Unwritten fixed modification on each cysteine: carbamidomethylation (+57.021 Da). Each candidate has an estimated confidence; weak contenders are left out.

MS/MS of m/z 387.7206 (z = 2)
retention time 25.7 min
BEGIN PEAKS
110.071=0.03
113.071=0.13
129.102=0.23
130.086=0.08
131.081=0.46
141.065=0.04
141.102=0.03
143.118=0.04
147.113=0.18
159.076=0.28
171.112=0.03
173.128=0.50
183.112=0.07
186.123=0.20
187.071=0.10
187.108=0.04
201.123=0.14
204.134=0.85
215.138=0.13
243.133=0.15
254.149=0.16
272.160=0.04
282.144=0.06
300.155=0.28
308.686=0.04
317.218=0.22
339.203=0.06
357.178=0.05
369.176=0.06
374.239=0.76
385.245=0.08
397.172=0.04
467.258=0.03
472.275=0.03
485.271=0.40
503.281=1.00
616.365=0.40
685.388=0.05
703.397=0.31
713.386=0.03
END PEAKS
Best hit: ASIEGLGK, near certain
Elemental formula: C33H59N9O12 | Explained intensity: 93% | Cleavages seen: 7 of 7 | Observed mass: 773.427 Da | Order not fixed by the main ion series: none
Marked peaks: y5 (503.281), y2 (204.134), y4 (374.239), SI-CO internal (173.128), a2 (131.081), y6 (616.365), y5-H2O (485.271), y7 (703.397), b2 (159.076), IEG internal (300.155), y1-H2O (129.102), y3 (317.218), y2-H2O (186.123), y1 (147.113), b3-H2O (254.149), IE internal (243.133), SI internal (201.123), IE-CO internal (215.138), EG internal (187.071), y1-NH3 (130.086), SI-H2O internal (183.112), IEG-H2O internal (282.144), y7-H2O (685.388), EGLG internal (357.178), y6^2 (308.686), GL-CO internal (143.118), b2-H2O (141.065), b3 (272.160), y2-NH3 (187.108), GL internal (171.112)

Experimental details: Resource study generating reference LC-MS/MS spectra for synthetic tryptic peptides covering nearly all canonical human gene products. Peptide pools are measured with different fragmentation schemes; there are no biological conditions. Sample conditions: run type: standard. Fragmentation method: HCD. Material: synthetic peptides.